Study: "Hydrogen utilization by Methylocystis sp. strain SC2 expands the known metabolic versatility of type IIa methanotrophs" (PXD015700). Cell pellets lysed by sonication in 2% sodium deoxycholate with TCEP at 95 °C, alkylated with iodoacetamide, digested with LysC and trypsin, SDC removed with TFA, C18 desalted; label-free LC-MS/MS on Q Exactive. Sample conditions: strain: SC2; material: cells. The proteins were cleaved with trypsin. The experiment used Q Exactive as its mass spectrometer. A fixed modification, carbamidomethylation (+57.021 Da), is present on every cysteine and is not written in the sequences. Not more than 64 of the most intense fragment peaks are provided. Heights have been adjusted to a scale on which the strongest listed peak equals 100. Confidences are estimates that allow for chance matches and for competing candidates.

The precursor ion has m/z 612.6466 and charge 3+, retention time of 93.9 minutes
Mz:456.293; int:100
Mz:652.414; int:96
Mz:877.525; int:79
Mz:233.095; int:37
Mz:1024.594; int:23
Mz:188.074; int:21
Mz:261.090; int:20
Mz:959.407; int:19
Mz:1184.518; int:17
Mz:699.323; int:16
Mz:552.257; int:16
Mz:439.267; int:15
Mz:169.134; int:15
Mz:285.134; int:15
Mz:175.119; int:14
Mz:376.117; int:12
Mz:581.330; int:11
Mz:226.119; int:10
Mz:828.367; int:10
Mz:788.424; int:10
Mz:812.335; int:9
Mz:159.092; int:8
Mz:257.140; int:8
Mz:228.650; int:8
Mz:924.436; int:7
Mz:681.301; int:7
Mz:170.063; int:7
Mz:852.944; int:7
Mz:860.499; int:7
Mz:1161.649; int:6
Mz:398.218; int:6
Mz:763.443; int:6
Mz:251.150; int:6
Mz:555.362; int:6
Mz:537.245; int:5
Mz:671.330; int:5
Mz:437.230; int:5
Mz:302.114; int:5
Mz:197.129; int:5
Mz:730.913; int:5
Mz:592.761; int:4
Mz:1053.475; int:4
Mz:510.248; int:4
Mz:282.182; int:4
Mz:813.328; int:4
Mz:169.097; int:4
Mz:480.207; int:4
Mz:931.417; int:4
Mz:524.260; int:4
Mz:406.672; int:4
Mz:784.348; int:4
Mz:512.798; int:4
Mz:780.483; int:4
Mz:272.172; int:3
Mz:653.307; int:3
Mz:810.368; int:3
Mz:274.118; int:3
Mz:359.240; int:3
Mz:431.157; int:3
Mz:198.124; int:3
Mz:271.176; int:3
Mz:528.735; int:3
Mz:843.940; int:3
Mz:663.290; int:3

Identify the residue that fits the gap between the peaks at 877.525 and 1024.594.
Gap: 147.069 | Match: phenylalanine (F) | Residue mass: 147.068

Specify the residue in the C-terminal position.
Residue: arginine (R).

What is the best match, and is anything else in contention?
MEDWLHFPQPVPAIR
Assignment confidence: very strong
Alternatives: -

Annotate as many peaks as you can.
m/z 159.092: immonium W
m/z 169.097: int. PA
m/z 169.134: int. PV-CO
m/z 175.119: y(1)
m/z 197.129: int. PV
m/z 198.124: int. PQ-CO
m/z 226.119: int. PQ
m/z 228.650: y(4)^2
m/z 233.095: a(2)
m/z 251.150: int. LH
m/z 257.140: int. HF-CO
m/z 261.090: b(2)
m/z 271.176: y(2)-NH3
m/z 274.118: int. DW-CO
m/z 282.182: int. PAI
m/z 285.134: int. HF
m/z 302.114: int. DW
m/z 359.240: y(3)
m/z 376.117: b(3)
m/z 398.218: int. LHF
m/z 406.672: b(6)^2
m/z 431.157: int. EDW
m/z 437.230: int. WLH
m/z 439.267: y(8)^2
m/z 456.293: y(4)
m/z 480.207: b(7)^2
m/z 510.248: int. HFPQ
m/z 512.798: y(9)^2
m/z 528.735: b(8)^2
m/z 552.257: int. DWLH
m/z 555.362: y(5)
m/z 581.330: y(10)^2
m/z 592.761: b(9)^2
m/z 652.414: y(6)
m/z 730.913: y(12)^2
m/z 763.443: y(7)-NH3
m/z 784.348: a(6)
m/z 788.424: y(13)^2
m/z 812.335: b(6)
m/z 843.940: y(14)-H2O^2
m/z 852.944: y(14)^2
m/z 860.499: y(8)-NH3
m/z 877.525: y(8)
m/z 931.417: a(7)
m/z 959.407: b(7)
m/z 1024.594: y(9)
m/z 1161.649: y(10)
m/z 1184.518: b(9)

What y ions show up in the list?
y1, y3, y4, y5, y6, y8, y9, y10, y12, y13 and y14.